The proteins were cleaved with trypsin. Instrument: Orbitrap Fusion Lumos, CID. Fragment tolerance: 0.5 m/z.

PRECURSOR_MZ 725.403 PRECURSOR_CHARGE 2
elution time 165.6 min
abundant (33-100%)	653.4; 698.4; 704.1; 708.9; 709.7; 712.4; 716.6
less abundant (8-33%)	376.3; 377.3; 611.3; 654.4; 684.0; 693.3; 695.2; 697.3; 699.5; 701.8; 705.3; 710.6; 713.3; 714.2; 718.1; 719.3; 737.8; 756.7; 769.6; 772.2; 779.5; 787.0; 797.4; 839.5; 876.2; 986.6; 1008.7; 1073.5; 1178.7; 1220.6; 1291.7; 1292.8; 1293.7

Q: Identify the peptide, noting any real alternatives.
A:
#1 [+229.1629]-FSFSVPVGQPR | confident, 99%

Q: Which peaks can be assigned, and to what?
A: 377.3 is b1, 611.3 is b3, 653.4 is y6, 654.4 is y6 M+1, 698.4 is b4, 699.5 is b4 M+1, 716.6 is precursor-H2O++, 779.5 is b5-H2O, 797.4 is b5, 839.5 is y8, 986.6 is y9, 1073.5 is y10, 1178.7 is b9

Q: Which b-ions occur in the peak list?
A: b1, b3, b4, b5 and b9.

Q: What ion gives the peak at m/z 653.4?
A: The peak at m/z 653.4 is assigned to y6, which represents the last 6 residues (PVGQPR), charge 1+.